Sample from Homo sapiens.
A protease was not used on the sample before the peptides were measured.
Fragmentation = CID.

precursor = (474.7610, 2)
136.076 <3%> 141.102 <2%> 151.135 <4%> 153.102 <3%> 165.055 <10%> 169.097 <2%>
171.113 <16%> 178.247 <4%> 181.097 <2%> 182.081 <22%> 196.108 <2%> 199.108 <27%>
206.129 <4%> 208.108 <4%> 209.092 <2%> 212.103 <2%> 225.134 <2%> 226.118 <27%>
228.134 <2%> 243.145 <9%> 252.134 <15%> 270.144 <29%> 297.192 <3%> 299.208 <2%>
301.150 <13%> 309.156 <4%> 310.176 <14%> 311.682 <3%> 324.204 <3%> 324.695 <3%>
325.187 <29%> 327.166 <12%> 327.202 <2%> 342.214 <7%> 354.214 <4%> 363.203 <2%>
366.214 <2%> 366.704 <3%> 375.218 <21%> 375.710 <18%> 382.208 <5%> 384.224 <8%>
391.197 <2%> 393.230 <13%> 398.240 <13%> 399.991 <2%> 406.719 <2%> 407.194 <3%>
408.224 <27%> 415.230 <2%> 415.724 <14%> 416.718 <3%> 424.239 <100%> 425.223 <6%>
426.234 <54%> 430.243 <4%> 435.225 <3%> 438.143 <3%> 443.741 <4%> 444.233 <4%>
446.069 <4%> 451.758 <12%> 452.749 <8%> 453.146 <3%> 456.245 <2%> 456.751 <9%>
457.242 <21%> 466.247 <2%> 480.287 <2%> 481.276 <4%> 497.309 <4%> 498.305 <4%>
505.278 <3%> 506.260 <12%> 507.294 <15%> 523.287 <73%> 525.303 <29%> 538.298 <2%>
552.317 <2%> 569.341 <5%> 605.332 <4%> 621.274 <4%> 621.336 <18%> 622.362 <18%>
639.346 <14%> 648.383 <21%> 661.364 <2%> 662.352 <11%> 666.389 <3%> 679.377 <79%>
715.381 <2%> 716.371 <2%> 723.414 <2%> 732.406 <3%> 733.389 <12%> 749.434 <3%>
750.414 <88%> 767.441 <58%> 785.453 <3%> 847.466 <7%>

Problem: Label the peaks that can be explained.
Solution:
y1 +Y: 182.081
y2 +K: 310.176
y4 +VN: 523.287
y5 2+ +V: 311.682
y6 +G: 679.377
y7 +A: 750.414
y7 2+: 375.710
y8 +P: 847.466
y8 2+: 424.239
b2 +TP: 199.108
b3 +A: 270.144
b4 +G: 327.166
b5 +V: 426.234
b6 +V: 525.303
b7 +N: 639.346
b8 +K: 767.441
b8 2+: 384.224
y3-NH3: 407.194
y4-H2O: 505.278
y4-NH3: 506.260
y5-NH3: 605.332
y6-NH3: 662.352
y7-NH3: 733.389
y8-NH3 2+: 415.724
b2-H2O: 181.097
b3-H2O: 252.134
b4-H2O: 309.156
b5-H2O: 408.224
b6-H2O: 507.294
b7-H2O: 621.336
b8-H2O: 749.434
b8-H2O 2+: 375.218
a2: 171.113
a5: 398.240
a6: 497.309
prec-NH3 2+: 466.247
internal PA-CO: 141.102
internal PA: 169.097
internal PAG: 226.118
internal AGV: 228.134
internal NK: 243.145
internal PAGV: 325.187
internal AGVV: 327.202
internal VNK: 342.214
internal PAGVVN: 538.298
immonium Y: 136.076

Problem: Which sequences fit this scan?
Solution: TPAGVVNKY
Confidence: 99%

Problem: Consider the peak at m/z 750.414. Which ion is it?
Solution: The signal at m/z 750.414 is annotated y7: the last 7 residues (AGVVNKY), charge 1+.

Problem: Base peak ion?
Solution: Assignment for m/z 424.239: y8 2+, i.e. the last 8 residues (PAGVVNKY), charge 2+.

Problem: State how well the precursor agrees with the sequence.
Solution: The calculated m/z is 474.7611, so the error is -0.2 ppm.

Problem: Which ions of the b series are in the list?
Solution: b2, b3, b4, b5, b6, b7 and b8.